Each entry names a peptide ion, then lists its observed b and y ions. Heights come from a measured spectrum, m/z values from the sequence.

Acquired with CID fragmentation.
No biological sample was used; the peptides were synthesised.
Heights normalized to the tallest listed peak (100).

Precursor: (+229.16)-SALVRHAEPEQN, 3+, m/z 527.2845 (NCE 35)
261.119(2) y2
378.750(2) b5²⁺
447.280(3) b6²⁺
482.798(7) b7²⁺
487.215(16) y4
547.319(100) b8²⁺
595.846(3) b9²⁺
616.257(1) y5
660.367(39) b10²⁺
724.396(61) b11²⁺

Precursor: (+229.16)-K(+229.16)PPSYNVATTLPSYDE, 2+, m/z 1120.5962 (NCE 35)
426.151(5) y3
513.183(4) y4
587.428(81) b1
610.235(100) y5
658.392(55) b8²⁺
684.481(4) b2
708.916(27) b9²⁺
723.320(31) y6
759.440(31) b10²⁺
781.534(4) b3
815.982(55) b11²⁺
824.367(63) y7
864.508(16) b12²⁺
868.566(9) b4
908.024(15) b13²⁺
925.415(32) y8
989.556(17) b14²⁺
996.452(55) y9
1031.629(69) b5
1047.070(61) b15²⁺
1145.672(16) b6
1209.563(7) y11
1244.740(35) b7
1315.777(32) b8
1372.627(1) y12
1416.825(21) b9
1459.659(4) y13
1517.873(35) b10
1556.712(5) y14
1630.957(100) b11
1653.764(45) y15
1728.010(1) b12

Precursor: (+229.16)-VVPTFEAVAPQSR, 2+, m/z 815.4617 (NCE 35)
329.239(33) b1
428.307(43) b2
429.227(5) y8²⁺
487.262(11) y4
558.299(9) y5
626.407(2) b4
651.346(2) y12²⁺
657.368(4) y6
728.405(19) y7
773.476(3) b5
857.448(5) y8
902.518(11) b6
973.556(6) b7
1004.516(4) y9
1072.624(10) b8
1105.564(3) y10
1143.661(17) b9
1202.616(100) y11
1301.685(27) y12
1455.804(1) b12

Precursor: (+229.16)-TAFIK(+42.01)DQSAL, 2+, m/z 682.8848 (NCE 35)
203.139(1) y2
290.171(4) y3
331.218(4) b1
402.255(6) b2
416.760(37) b5²⁺
418.230(4) y4
474.274(17) b6²⁺
482.261(5) y8²⁺
517.779(1) y9²⁺
533.257(22) y5
538.303(76) b7²⁺
549.323(11) b3
581.819(100) b8²⁺
617.337(64) b9²⁺
662.407(38) b4
703.362(15) y6
816.446(6) y7
832.513(54) b5
947.540(10) b6
963.515(2) y8
1034.552(2) y9
1075.599(14) b7
1162.631(4) b8

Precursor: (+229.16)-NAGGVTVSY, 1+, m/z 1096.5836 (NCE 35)
344.213(8) b1
415.250(14) b2
472.272(13) b3
529.293(32) b4
628.362(63) b5
729.409(80) b6
753.378(1) y8
828.478(100) b7
915.510(90) b8

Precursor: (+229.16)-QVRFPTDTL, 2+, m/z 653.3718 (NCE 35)
358.229(2) b1
457.297(2) b2
479.787(1) b6²⁺
537.301(100) b7²⁺
546.277(3) y5
587.825(7) b8²⁺
613.398(2) b3
693.345(2) y6
760.467(1) b4
849.446(1) y7
948.515(2) y8

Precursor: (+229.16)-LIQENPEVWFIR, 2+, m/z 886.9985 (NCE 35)
288.203(2) y2
343.254(54) b1
435.271(9) y3
456.338(49) b2
473.761(5) y7²⁺
584.397(46) b3
621.351(30) y4
659.333(2) y10²⁺
713.440(66) b4
720.419(80) y5
827.482(100) b5
849.462(5) y6
924.535(5) b6
946.515(92) y7
1053.578(77) b7
1060.557(90) y8
1152.646(71) b8
1189.600(54) y9
1317.659(84) y10
1338.725(21) b9
1430.743(86) y11
1485.794(15) b10
1598.878(18) b11

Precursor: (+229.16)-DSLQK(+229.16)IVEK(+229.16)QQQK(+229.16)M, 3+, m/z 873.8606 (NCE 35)
345.197(30) b1
432.229(9) b2
507.316(26) y2
515.818(22) b5²⁺
545.313(9) b3
572.361(43) b6²⁺
621.895(22) b7²⁺
624.879(70) y6²⁺
635.375(35) y3
673.372(13) b4
686.416(52) b8²⁺
689.400(30) y7²⁺
738.934(17) y8²⁺
763.433(35) y4
795.476(35) y9²⁺
891.492(26) y5
929.074(74) b10²⁺
974.105(39) y10²⁺
993.104(35) b11²⁺
1030.630(17) b5
1038.134(22) y11²⁺
1057.133(43) b12²⁺
1094.676(22) y12²⁺
1138.192(100) y13²⁺
1143.714(35) b6
1235.762(13) b13²⁺
1242.782(22) b7
1248.750(30) y6
1371.825(35) b8
1377.792(22) y7
1476.861(13) y8
1589.945(9) y9

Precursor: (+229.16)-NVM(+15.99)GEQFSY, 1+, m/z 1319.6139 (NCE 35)
416.182(13) y3
443.282(58) b2
544.240(8) y4
590.317(47) b3
647.338(3) b4
730.304(26) y6
776.381(68) b5
877.340(34) y7
904.440(95) b6
976.408(11) y8
1051.508(100) b7
1138.540(92) b8

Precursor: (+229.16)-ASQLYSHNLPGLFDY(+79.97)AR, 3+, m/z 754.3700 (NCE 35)
376.144(2) y5²⁺
489.186(10) y3
508.772(14) b7²⁺
509.723(7) y8²⁺
516.298(2) b3
566.265(100) y9²⁺
604.213(5) y4
622.335(54) b9²⁺
623.287(50) y10²⁺
629.382(7) b4
670.862(2) b10²⁺
691.816(5) y11²⁺
699.372(6) b11²⁺
735.332(5) y12²⁺
792.445(12) b5
829.449(3) b13²⁺
864.365(3) y6
879.477(14) b6
886.962(8) b14²⁺
921.387(12) y7
1008.477(2) b15²⁺
1016.536(3) b7
1018.439(80) y8
1043.995(3) b16²⁺
1130.579(2) b8
1131.523(6) y9
1243.663(3) b9
1245.566(6) y10

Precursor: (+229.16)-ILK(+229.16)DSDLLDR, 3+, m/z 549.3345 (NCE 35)
175.119(12) y1
343.254(5) b1
407.302(4) b3²⁺
456.338(2) b2
464.815(49) b4²⁺
508.331(2) b5²⁺
516.314(41) y4
565.845(100) b6²⁺
595.833(3) y8²⁺
622.387(20) b7²⁺
631.341(2) y5
652.375(8) y9²⁺
678.929(17) b8²⁺
718.373(19) y6
736.442(81) b9²⁺
833.400(1) y7

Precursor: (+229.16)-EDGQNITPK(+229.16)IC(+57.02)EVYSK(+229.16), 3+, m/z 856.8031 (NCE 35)
359.213(10) b1
376.276(20) y1
463.308(12) y2
474.240(36) b2
507.760(1) y6²⁺
531.261(3) b3
626.371(21) y3
659.320(9) b4
721.406(30) b9²⁺
725.440(17) y4
742.931(2) y8²⁺
773.363(25) b5
777.948(26) b10²⁺
791.457(100) y9²⁺
841.981(39) y10²⁺
857.964(2) b11²⁺
886.447(17) b6
898.523(10) y11²⁺
922.485(31) b12²⁺
955.545(11) y12²⁺
972.019(16) b13²⁺
987.494(25) b7
1014.513(25) y6
1019.574(3) y13²⁺
1048.085(61) y14²⁺
1053.551(13) b14²⁺
1084.547(2) b8
1097.067(7) b15²⁺
1105.598(16) y15²⁺
1127.597(13) y7
1484.855(1) y8
1581.907(8) y9
1682.955(2) y10

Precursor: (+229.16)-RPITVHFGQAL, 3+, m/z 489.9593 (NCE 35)
203.139(6) y2
386.271(34) b1
398.766(3) b5²⁺
436.735(23) y8²⁺
467.295(100) b6²⁺
535.287(6) y5
540.829(20) b7²⁺
541.803(17) y10²⁺
569.340(51) b8²⁺
633.369(97) b9²⁺
668.888(43) b10²⁺

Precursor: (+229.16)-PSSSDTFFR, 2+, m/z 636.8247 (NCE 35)
322.187(1) y2
386.685(1) y6²⁺
414.255(3) b2
469.256(2) y3
473.717(2) y8²⁺
501.287(3) b3
570.303(98) y4
588.319(4) b4
685.330(5) y5
703.346(100) b5
772.362(2) y6
804.394(10) b6
859.394(3) y7
946.427(3) y8
951.462(18) b7
1098.531(13) b8